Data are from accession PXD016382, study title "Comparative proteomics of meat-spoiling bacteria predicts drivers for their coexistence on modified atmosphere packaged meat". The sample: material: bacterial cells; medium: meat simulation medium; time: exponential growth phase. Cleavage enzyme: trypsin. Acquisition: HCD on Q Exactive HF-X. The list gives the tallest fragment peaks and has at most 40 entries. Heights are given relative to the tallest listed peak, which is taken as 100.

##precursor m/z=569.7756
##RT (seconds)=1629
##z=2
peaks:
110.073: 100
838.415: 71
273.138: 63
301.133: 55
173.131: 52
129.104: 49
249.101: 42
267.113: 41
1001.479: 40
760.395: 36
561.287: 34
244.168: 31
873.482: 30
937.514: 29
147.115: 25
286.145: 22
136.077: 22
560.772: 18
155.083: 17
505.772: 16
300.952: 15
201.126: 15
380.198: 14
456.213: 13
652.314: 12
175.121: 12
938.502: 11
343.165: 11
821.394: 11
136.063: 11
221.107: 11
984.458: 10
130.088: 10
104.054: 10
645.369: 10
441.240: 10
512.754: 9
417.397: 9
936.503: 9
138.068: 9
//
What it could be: {"HYSVYAERN": "uncertain, 50%", "other": "uncertain, 50%"}
Peaks accounted for:
- y5, 652.314
- y7, 838.415
- y8, 1001.479
- b2, 301.133
- y7-NH3, 821.394
- y8-NH3, 984.458
- a2, 273.138
- precursor-H2O²⁺, 560.772
- H immonium, 110.073
- Y immonium, 136.077